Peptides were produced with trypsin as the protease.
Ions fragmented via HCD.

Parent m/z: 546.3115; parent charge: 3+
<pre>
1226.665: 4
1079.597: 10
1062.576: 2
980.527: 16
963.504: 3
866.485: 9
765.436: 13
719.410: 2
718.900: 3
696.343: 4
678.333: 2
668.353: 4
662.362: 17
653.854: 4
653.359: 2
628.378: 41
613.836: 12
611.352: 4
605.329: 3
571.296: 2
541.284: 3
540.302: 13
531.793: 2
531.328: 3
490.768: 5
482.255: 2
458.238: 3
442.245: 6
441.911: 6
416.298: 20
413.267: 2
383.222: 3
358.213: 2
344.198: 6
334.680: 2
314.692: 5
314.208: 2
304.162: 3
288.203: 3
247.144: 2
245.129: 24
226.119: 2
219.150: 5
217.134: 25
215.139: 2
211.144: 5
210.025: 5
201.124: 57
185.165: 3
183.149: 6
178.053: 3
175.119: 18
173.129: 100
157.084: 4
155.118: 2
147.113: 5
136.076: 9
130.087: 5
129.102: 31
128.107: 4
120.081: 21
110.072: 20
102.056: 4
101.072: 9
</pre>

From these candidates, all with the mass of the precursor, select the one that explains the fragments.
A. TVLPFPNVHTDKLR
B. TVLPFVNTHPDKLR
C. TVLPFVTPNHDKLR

Answer: B, TVLPFVNTHPDKLR.

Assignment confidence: secure
Peaks accounted for: y1 (175.119), y2 (288.203), y3 (416.298), y4 (531.328), y5 (628.378), y5^2+ (314.692), y6 (765.436), y6^2+ (383.222), y7 (866.485), y8 (980.527), y8^2+ (490.768), y9 (1079.597), y9^2+ (540.302), y10 (1226.665), y10^2+ (613.836), y11^2+ (662.362), y11^3+ (441.911), y12^2+ (718.900), b2 (201.124), b3 (314.208), y5-17 (611.352), y8-17 (963.504), y8-17^2+ (482.255), y9-17 (1062.576), y9-17^2+ (531.793), y10-17^2+ (605.329), y11-18^2+ (653.359), y11-17^2+ (653.854), a2 (173.129), int(LP-28) (183.149), int(LP) (211.144), int(PF-28) (217.134), int(FV-28) (219.150), int(PF) (245.129), int(FV) (247.144), int(PFV) (344.198), int(LPF) (358.213), int(PFVN) (458.238), int(PFVNTH) (696.343), immonium H (110.072), immonium F (120.081), y11^3+ isotope (442.245)